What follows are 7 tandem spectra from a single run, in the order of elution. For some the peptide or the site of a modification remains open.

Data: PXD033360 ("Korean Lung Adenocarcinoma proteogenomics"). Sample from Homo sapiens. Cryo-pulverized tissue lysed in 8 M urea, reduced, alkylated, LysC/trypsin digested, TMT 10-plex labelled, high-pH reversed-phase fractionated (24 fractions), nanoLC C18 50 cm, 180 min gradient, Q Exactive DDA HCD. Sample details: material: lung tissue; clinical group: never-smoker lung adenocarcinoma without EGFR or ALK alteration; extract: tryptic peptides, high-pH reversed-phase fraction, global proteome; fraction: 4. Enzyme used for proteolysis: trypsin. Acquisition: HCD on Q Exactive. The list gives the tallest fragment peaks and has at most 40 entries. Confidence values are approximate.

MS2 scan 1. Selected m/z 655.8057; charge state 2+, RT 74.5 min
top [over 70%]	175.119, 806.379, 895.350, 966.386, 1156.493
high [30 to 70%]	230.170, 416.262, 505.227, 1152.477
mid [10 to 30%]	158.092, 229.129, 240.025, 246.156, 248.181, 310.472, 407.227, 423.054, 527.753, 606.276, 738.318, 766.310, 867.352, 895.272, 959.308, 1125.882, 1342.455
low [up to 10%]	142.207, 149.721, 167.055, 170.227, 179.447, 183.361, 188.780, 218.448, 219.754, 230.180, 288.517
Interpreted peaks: y1 +R 175.119; y2 +A 246.156; y4 +AV 416.262; y7 +TC(+57.02)E 806.379; b2 +(+229.16)-C(+57.02)D 505.227; b3 +T 606.276; b4 +C(+57.02) 766.310; b5 +E 895.350; b6 +A 966.386; y1-NH3 158.092; y2-NH3 229.129; a5 867.352; cleaved tag 230.170
ID: (+229.16)-C(+57.02)DTC(+57.02)EAVAR (0.99)
PTMs: a TMT 6/10/11-plex tag on the N-terminus, carbamidomethylation on C1 and carbamidomethylation on C4 | Error: +0.8 ppm

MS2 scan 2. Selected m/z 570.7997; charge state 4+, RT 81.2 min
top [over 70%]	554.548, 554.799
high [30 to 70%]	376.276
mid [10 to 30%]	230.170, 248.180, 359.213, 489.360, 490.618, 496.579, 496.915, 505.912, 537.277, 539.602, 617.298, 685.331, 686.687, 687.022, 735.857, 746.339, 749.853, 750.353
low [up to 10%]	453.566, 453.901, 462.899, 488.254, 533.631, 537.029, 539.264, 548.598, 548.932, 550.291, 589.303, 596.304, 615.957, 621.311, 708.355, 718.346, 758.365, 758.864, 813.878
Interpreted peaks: y1 +K(+229.16) 376.276; y2 +L 489.360; b1 +(+229.16)-E 359.213; b2 +E 488.254; b3 +E 617.298; b4 +E 746.339; b9+++ 462.899; b10++ +E 758.365; b10+++ 505.912; b11+++ +Q 548.598; b9-NH3++ 685.331; b10-NH3++ 749.853; b11-NH3++ 813.878; a3 589.303; a4 718.346; precursor-CH4SO++++ 554.548; cleaved tag 230.170; b11+++ isotope 548.932; precursor-CH4SO++++ isotope 554.799; b10-NH3++ isotope 750.353; b10++ isotope 758.864
ID: (+229.16)-EEEEQRRAEEQM(+15.99)LK(+229.16) selected as M+1 (0.99)
PTMs: a TMT 6/10/11-plex tag on the N-terminus, oxidation on M12 and a TMT 6/10/11-plex tag on K14 | Organism: Homo sapiens

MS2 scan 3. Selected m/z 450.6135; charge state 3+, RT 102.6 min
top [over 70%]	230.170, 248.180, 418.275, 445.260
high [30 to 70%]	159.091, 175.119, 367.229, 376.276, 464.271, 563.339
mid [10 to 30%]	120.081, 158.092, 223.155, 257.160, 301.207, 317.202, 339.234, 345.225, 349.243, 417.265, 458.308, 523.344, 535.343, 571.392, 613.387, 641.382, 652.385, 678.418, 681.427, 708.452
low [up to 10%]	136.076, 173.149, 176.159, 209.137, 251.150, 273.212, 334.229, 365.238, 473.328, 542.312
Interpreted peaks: y1 +R 175.119; y3 +AV 345.225; y4 +L 458.308; y5 +I 571.392; y6 +H 708.452; b1 +(+229.16)-S 317.202; b2 +Q 445.260; b3 +P 542.312; b4 +V 641.382; y1-NH3 158.092; y2-NH3 257.160; a2 417.265; a4 613.387; cleaved tag 230.170
ID: (+229.16)-SQPVHILAVR selected as M+1 (0.99)
PTMs: a TMT 6/10/11-plex tag on the N-terminus | Organism: Homo sapiens

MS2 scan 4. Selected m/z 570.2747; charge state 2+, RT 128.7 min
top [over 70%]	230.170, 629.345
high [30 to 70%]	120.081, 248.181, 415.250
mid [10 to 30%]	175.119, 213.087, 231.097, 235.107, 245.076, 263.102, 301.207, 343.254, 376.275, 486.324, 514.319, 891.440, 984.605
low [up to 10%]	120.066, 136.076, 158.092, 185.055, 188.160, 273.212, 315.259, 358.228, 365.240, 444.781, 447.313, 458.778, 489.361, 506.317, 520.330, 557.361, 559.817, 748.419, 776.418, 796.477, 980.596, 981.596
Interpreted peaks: y1 +T 120.066; b1 +(+229.16)-A 301.207; b2 +G 358.228; b3 +G 415.250; b4 +V 514.319; b5 +D 629.345; b6 +F 776.418; b7 +D 891.440; y2-H2O 231.097; a1 273.212; a4 486.324; a6 748.419; internal DF-CO 235.107; internal DE 245.076; internal DF 263.102; imm(F) 120.081; cleaved tag 230.170
ID: (+229.16)-AGGVDFDET (0.99)
PTMs: a TMT 6/10/11-plex tag on the N-terminus | Error: +0.3 ppm | Organism: Homo sapiens

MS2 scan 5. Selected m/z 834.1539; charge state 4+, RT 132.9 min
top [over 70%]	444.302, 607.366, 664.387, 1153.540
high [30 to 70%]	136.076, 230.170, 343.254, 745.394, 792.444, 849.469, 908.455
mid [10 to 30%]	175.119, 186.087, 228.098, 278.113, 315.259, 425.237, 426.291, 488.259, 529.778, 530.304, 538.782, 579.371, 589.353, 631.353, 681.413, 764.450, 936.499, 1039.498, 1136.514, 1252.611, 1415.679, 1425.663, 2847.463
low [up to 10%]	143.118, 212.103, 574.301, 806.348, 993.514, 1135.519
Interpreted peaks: y1 +R 175.119; y5 530.304; y6 +T 631.353; y7 +N 745.394; y8 +Y 908.455; y9 +M 1039.498; y10 +N 1153.540; y11 +V 1252.611; y12 +Y 1415.679; b1 +(+229.16)-I 343.254; b2 +T 444.302; b3 +Y 607.366; b4 +G 664.387; b5 +Q 792.444; b6 +G 849.469; b7 +S 936.499; b8 +G 993.514; y10-NH3 1136.514; b2-H2O 426.291; b3-H2O 589.353; a1 315.259; a3 579.371; a5 764.450; internal GQ 186.087; internal YN 278.113; imm(Y) 136.076; cleaved tag 230.170
ID: (+229.16)-ITYGQGSGTAVYNNNM(+15.99)YVNMYNTGNIAR selected as M+2 (0.80) or none of these (0.20)

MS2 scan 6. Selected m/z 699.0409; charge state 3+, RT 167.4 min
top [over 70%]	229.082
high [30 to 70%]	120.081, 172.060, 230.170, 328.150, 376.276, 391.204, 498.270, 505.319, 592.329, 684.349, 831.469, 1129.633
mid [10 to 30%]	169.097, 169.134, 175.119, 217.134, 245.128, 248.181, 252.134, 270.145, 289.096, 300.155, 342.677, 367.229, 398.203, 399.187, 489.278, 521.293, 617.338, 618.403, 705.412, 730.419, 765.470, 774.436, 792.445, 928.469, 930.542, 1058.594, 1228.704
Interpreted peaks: y1 +K(+229.16) 376.276; y2 +E 505.319; y3 +I 618.403; y4 +F 765.470; b1 +(+229.16)-H 367.229; b2 +M 498.270; b3 +W 684.349; b3++ 342.677; b4++ +P 391.204; b5 +F 928.469; imm(F) 120.081; cleaved tag 230.170
ID: (+229.16)-HMWPFIC(+57.02)QFIEK(+229.16) selected as M+1 (0.99)
PTMs: a TMT 6/10/11-plex tag on the N-terminus, carbamidomethylation on C7 and a TMT 6/10/11-plex tag on K12 | Organism: Homo sapiens

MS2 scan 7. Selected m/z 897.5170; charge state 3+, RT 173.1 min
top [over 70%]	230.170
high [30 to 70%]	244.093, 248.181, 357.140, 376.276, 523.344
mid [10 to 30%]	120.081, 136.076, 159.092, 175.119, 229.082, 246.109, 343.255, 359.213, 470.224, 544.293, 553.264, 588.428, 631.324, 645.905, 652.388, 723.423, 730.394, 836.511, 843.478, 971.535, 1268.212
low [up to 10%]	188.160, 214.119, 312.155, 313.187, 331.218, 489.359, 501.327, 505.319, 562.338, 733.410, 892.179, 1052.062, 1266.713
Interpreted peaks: y1 +K(+229.16) 376.276; y2 +L 489.359; y3 +V 588.428; y7++ 645.905; b1 +(+229.16)-E 359.213; b3 +AN 544.293; b4 +S 631.324; b5 +V 730.394; b6 +L 843.478; b7 +Q 971.535; a1 331.218; imm(W) 159.092; cleaved tag 230.170
ID: (+229.16)-EANSVLQWLESK(+229.16)EEVLK(+229.16) selected as M+1 (0.99)
PTMs: a TMT 6/10/11-plex tag on the N-terminus, a TMT 6/10/11-plex tag on K12 and a TMT 6/10/11-plex tag on K17 | Organism: Homo sapiens